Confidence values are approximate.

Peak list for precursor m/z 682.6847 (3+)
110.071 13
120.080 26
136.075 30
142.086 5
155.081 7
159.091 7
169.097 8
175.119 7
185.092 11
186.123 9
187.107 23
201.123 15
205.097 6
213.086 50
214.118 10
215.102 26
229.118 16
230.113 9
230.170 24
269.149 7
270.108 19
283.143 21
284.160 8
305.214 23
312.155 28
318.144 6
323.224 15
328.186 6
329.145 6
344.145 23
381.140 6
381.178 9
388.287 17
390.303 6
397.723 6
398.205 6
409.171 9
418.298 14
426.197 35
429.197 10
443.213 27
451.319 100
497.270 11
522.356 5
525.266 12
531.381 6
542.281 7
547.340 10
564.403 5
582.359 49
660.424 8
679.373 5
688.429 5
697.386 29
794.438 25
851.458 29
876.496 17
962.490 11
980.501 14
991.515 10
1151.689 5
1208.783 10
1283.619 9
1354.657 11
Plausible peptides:
- VDIDVPDVNVEGPDMK(+304.21) | 0.99
Precursor error: +0.5 ppm | Share of listed intensity explained: 50% | Bond coverage: 10 of 15 | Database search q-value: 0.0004 | From protein: AHNAK nucleoprotein (Ahnak, E9Q616) | Measured neutral mass: 2045.032 Da | Residues the ladder does not order: V1-D2, P6-V10
Peak labels:
110.071 13 ?
120.080 26 ?
136.075 30 ?
142.086 5 ?
155.081 7 ?
159.091 7 ?
169.097 8 ?
175.119 7 ?
185.092 11 ?
186.123 9 ?
187.107 23 a2
201.123 15 ?
205.097 6 ?
213.086 50 ?
214.118 10 ?
215.102 26 b2
229.118 16 ?
230.113 9 ?
230.170 24 ?
269.149 7 ?
270.108 19 GPD internal
283.143 21 ?
284.160 8 ?
305.214 23 intact tag
312.155 28 DVP internal
318.144 6 ?
323.224 15 ?
328.186 6 b3
329.145 6 DVN internal
344.145 23 DID internal
381.140 6 ?
381.178 9 ?
388.287 17 ?
390.303 6 ?
397.723 6 y4++
398.205 6 ?
409.171 9 ?
418.298 14 ?
426.197 35 PDVN internal
429.197 10 ?
443.213 27 b4
451.319 100 y1
497.270 11 ?
522.356 5 ?
525.266 12 PDVNV internal
531.381 6 ?
542.281 7 b5
547.340 10 ?
564.403 5 ?
582.359 49 y2
660.424 8 ?
679.373 5 y3-H2O
688.429 5 ?
697.386 29 y3
794.438 25 y4
851.458 29 y5
876.496 17 ?
962.490 11 y6-H2O
980.501 14 y6
991.515 10 ?
1151.689 5 ?
1208.783 10 ?
1283.619 9 ?
1354.657 11 ?

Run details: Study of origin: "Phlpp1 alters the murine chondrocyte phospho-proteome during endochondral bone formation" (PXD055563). The origin of the sample is Mus musculus. Recorded for this sample: material: chondrocytes; extract: total protein (unenriched); fraction: 10. The digest was prepared with trypsin. Acquisition instrument: Orbitrap Fusion Lumos.